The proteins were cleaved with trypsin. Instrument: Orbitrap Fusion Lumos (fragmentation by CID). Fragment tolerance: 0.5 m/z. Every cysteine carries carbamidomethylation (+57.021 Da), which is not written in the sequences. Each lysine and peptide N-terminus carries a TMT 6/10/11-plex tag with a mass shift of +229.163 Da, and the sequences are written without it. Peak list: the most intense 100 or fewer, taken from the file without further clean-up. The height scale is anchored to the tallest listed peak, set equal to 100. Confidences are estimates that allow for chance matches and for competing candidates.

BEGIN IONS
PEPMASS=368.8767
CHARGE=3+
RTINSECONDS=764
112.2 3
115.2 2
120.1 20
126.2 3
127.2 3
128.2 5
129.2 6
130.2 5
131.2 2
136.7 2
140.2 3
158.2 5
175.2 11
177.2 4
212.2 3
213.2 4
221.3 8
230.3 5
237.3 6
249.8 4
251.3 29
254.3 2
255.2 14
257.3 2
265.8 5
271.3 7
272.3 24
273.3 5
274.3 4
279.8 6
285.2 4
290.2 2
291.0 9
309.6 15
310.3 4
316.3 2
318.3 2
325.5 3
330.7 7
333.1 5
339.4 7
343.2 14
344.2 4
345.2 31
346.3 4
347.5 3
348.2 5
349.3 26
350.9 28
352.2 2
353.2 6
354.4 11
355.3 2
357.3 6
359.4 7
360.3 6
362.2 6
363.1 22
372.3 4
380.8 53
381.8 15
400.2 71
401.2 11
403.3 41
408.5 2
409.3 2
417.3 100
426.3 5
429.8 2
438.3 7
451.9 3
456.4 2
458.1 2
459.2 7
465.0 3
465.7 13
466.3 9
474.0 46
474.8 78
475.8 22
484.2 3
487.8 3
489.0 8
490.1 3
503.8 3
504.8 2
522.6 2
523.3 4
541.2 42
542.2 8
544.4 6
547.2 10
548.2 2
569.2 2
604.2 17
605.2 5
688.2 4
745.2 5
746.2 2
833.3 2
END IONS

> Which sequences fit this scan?
DRGFGAPR (secure)

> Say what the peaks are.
[(175.2, "y1"), (272.3, "y2"), (343.2, "y3"), (400.2, "y4"), (547.2, "y5"), (604.2, "y6"), (380.8, "y7^2"), (345.2, "b1"), (251.3, "b2^2"), (417.3, "b6^2"), (465.7, "b7^2"), (255.2, "y2-NH3"), (363.1, "parent-H2O^3"), (120.1, "imm(F)"), (401.2, "y4+i"), (548.2, "y5+i"), (605.2, "y6+i")]

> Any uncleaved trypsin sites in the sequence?
1 (after R2).